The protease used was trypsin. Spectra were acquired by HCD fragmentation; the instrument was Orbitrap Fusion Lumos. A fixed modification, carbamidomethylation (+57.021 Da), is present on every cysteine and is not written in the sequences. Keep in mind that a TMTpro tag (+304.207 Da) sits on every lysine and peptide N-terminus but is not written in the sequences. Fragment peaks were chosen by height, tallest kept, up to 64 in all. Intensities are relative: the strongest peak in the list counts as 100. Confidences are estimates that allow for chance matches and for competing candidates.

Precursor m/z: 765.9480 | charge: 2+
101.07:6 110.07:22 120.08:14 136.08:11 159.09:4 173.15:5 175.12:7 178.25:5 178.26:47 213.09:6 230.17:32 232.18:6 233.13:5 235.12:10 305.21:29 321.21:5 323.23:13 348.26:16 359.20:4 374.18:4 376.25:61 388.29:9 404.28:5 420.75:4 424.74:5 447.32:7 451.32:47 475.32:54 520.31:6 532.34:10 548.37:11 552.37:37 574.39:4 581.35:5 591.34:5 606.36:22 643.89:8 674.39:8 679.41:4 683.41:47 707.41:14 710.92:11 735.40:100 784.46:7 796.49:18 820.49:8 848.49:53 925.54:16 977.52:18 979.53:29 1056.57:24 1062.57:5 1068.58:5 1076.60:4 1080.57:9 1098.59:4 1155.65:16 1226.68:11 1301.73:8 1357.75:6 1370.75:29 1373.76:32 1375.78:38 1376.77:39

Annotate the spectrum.
y1: 451.32
y2: 552.37
y3: 683.41
y4: 796.49
y5: 925.54
y6: 1056.57
y7: 1155.65
b1: 376.25
b2: 475.32
b3: 606.36
b4: 735.40
b5: 848.49
b6: 979.53
b7: 1080.57
b7-18: 1062.57
a1: 348.26
a2: 447.32
a4: 707.41
a5: 820.49
MEI internal: 374.18
cleaved tag: 305.21

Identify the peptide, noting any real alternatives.
AVMEIMTK
Probability: 0.99